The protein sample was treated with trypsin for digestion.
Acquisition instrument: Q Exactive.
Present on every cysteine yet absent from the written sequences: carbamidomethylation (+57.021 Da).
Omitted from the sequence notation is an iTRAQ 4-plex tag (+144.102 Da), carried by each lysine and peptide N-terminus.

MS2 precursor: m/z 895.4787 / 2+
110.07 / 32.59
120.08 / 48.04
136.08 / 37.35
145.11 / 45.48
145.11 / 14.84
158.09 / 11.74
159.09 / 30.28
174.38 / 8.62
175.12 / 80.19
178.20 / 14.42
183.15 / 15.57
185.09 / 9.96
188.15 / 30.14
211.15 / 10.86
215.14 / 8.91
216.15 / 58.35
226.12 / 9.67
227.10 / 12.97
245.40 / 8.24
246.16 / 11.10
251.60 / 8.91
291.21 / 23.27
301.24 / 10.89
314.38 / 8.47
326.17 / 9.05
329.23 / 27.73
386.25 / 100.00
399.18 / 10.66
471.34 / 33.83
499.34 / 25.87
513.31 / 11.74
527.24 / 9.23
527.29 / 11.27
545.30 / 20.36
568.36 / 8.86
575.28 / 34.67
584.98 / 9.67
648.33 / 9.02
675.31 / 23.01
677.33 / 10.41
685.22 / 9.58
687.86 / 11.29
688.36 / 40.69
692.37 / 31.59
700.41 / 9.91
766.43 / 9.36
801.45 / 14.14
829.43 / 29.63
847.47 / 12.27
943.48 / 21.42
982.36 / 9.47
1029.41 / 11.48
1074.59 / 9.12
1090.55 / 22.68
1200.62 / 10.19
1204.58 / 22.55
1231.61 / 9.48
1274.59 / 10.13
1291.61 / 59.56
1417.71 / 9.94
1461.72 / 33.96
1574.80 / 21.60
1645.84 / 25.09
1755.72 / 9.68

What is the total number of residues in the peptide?
14 residues long.

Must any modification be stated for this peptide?
None to report.

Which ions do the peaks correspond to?
110.07 -> imm H; 120.08 -> imm F; 145.11 -> intact tag; 158.09 -> y1-NH3+; 175.12 -> y1+; 188.15 -> a1+; 216.15 -> b1+; 301.24 -> a2+; 329.23 -> b2+; 386.25 -> b3+; 399.18 -> FNH internal; 471.34 -> a4+; 499.34 -> b4+; 527.24 -> NHFQ internal; 527.29 -> y4-H2O+; 545.30 -> y4+; 568.36 -> b5-H2O+; 692.37 -> y5+; 700.41 -> b6+; 829.43 -> y6+; 847.47 -> b7+; 943.48 -> y7+; 1090.55 -> y8+; 1204.58 -> y9+; 1274.59 -> y10-NH3+; 1291.61 -> y10+; 1461.72 -> y12+; 1574.80 -> y13+

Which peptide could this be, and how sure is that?
ALGISNFNHFQIER
Confidence: 99%

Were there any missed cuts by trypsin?
None present.

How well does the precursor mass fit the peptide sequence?
Taking 895.4769 as the calculated m/z, the error equals +2.0 ppm.

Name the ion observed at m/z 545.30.
m/z 545.30 = y4+; the last 4 residues (QIER), charge 1+.